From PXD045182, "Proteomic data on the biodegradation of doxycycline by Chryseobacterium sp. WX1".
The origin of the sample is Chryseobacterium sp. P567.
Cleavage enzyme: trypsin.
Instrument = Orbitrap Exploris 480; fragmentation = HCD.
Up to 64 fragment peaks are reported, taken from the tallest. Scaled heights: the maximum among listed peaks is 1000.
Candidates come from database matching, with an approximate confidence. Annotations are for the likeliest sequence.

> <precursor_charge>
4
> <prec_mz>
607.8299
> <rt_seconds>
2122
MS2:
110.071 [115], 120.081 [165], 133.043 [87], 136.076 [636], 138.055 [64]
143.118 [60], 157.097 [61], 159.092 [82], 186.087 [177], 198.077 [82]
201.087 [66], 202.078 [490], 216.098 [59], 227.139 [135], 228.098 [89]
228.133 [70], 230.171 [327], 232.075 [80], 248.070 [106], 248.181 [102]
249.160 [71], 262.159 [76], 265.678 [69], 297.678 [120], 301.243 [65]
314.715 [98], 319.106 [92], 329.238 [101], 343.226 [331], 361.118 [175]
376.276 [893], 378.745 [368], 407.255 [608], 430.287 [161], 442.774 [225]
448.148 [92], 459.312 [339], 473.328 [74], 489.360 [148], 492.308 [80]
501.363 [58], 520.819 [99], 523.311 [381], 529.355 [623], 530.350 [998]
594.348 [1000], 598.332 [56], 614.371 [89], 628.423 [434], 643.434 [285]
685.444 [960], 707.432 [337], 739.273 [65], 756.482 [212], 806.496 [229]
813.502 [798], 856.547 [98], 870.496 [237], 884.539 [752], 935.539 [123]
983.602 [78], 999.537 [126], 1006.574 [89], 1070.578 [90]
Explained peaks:
* 376.276 = y1
* 523.311 = y2
* 262.159 = y2++
* 594.348 = y3
* 297.678 = y3++
* 707.432 = y4
* 870.496 = y5
* 999.537 = y6
* 1070.578 = y7
* 329.238 = b1
* 430.287 = b2
* 529.355 = b3
* 628.423 = b4
* 685.444 = b5
* 756.482 = b6
* 813.502 = b7
* 884.539 = b8
* 983.602 = b9
* 459.312 = y2-CH4SO
* 530.350 = y3-CH4SO
* 265.678 = y3-CH4SO++
* 643.434 = y4-CH4SO
* 806.496 = y5-CH4SO
* 935.539 = y6-CH4SO
* 1006.574 = y7-CH4SO
* 301.243 = a1
* 501.363 = a3
* 856.547 = a8
* 157.097 = int(VG)
* 186.087 = int(GAG)
* 201.087 = int(AE)
* 216.098 = int(GAS)
* 228.133 = int(VGA)
* 232.075 = int(C(cam)A)
* 248.070 = int(SC(cam))
* 319.106 = int(ASC(cam))
* 361.118 = int(C(cam)AE)
* 448.148 = int(SC(cam)AE)
* 133.043 = C(cam) immonium
* 136.076 = Y immonium
* 230.171 = whole tag
Candidate: (tmt)-VTVVGAGAVGASC(cam)AEYIAM(ox)K(tmt) 0.99
Mods: a TMT 6/10/11-plex tag on the N-terminus, carbamidomethylation on C13, oxidation on M19 and a TMT 6/10/11-plex tag on K20
Chemical formula: C100[13C]8H180N24[15N]2O32S2
Calculated monoisotopic mass: 2427.2907 Da
Precursor mass error: -0.1 ppm
Bonds covered: 16 of 19
Order not shown by the fragments: G10-C13